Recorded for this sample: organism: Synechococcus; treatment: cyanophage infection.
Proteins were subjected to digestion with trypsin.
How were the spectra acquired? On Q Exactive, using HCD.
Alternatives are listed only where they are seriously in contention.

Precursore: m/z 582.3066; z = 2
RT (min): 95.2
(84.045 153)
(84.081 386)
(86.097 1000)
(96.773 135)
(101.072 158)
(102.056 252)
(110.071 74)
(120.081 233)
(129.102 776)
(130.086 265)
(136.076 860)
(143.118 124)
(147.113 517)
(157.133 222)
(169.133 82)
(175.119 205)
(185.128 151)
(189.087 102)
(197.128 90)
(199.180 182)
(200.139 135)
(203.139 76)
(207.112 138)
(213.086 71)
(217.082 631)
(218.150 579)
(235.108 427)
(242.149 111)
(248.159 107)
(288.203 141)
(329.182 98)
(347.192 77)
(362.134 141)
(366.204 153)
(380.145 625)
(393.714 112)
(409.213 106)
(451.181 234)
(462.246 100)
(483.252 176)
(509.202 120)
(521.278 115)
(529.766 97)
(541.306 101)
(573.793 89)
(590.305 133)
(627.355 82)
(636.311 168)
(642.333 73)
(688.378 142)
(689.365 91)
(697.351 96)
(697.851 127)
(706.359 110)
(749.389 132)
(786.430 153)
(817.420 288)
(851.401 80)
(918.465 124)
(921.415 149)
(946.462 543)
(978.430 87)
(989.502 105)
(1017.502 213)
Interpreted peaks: 147.113 (y1 +K) | 218.150 (y2 +A) | 347.192 (y3 +E) | 541.306 (b4) | 688.378 (b5 +F) | 817.420 (b6 +E) | 409.213 (b6^2) | 946.462 (b7 +E) | 1017.502 (b8 +A) | 130.086 (y1-NH3) | 200.139 (y2-H2O) | 329.182 (y3-H2O) | 989.502 (y8-H2O) | 129.102 (a1) | 918.465 (a7) | 573.793 (precursor-NH3^2) | 84.045 (imm(E-H2O)) | 84.081 (imm(K-NH3)) | 86.097 (imm(L/I)) | 102.056 (imm(E)) | 120.081 (imm(F))
Match: [Carbamidomethyl]-VRDLFEEAK [0.35] or VRD[Carbamidomethyl]LFEEAK [0.05]
Too few site-determining ions to place the modification firmly.
Precursor neutral mass: 1162.599 Da